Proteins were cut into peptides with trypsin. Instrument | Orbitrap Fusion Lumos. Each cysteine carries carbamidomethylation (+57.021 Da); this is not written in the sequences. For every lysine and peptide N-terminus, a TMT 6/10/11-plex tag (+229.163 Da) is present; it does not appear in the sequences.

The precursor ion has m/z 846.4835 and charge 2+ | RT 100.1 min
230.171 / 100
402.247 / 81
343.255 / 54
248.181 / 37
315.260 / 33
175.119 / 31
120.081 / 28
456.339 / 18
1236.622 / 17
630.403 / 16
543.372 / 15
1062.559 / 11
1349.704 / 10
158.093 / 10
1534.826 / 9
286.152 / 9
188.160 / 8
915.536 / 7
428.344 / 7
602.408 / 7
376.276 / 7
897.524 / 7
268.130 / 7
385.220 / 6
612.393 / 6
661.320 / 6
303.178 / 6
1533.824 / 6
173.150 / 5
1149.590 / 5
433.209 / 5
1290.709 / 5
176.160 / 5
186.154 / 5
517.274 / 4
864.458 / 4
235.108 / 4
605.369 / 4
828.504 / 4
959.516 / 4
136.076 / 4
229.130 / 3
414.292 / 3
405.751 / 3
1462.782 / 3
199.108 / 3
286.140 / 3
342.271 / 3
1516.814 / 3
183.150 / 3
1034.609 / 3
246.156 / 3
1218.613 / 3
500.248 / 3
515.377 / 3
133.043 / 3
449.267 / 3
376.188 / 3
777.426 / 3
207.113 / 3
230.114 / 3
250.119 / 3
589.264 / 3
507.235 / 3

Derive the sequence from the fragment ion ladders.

The neutral mass is 1690.952 Da for the 2+ precursor at m/z 846.4835.

Reading from the C-terminal end, the y series starts at water plus a proton (19.018):
y1 175.119: +156.101 = R
y2 246.156: +71.037 = A
y3 303.178: +57.022 = G
y4 402.247: +99.069 = V
y5 517.274: +115.027 = D
y7 777.426: +260.152 = a gap that could be F + L/I
y8 864.458: +87.032 = S
y10 1062.559: +198.101 = a gap that could be P + T
y11 1149.590: +87.031 = S
y12 1236.622: +87.032 = S
y13 1349.704: +113.082 = L/I
MH+ minus the last y ion: 342.26 = L/I with the terminal +229.16

Reading the b ions from the N-terminus, with a proton (1.007) as the start:
b1 343.255: +342.248 = L/I with the terminal +229.16
b2 456.339: +113.084 = L/I
b3 543.372: +87.033 = S
b4 630.403: +87.031 = S
b6 828.504: +198.101 = a gap that could be P + T
b7 915.536: +87.032 = S
b(n) 1290.709: +375.173 = a gap that this step does not resolve

Result: LLSS(198.101 Da)S(260.152 Da)DVGAR, incomplete where a mass is shown. Any L could be I.

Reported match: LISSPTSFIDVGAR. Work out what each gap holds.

198.101 = PT (calculated 198.100)
260.152 = FI (calculated 260.152)
Its calculated mass is 1690.946 Da, and the precursor gives 1690.952.

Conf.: 0.99
Fragment matches:
230.171  tag ion
402.247  y4
343.255  b1
315.260  a1
175.119  y1
120.081  imm F
456.339  b2
1236.622  y12
630.403  b4
543.372  b3
1062.559  y10
1349.704  y13
158.093  y1-NH3
286.152  y3-NH3
915.536  b7
428.344  a2
602.408  a4
897.524  b7-H2O
268.130  internal SPT-H2O
385.220  y4-NH3
612.393  b4-H2O
661.320  internal PTSFID
303.178  y3
1149.590  y11
433.209  internal PTSF
1290.709  b10
517.274  y5
864.458  y8
235.108  internal SF
828.504  b6
229.130  y2-NH3
199.108  internal PT
286.140  internal SPT
246.156  y2
1218.613  y12-H2O
500.248  y5-NH3
515.377  a3
376.188  internal FID
777.426  y7
207.113  internal SF-CO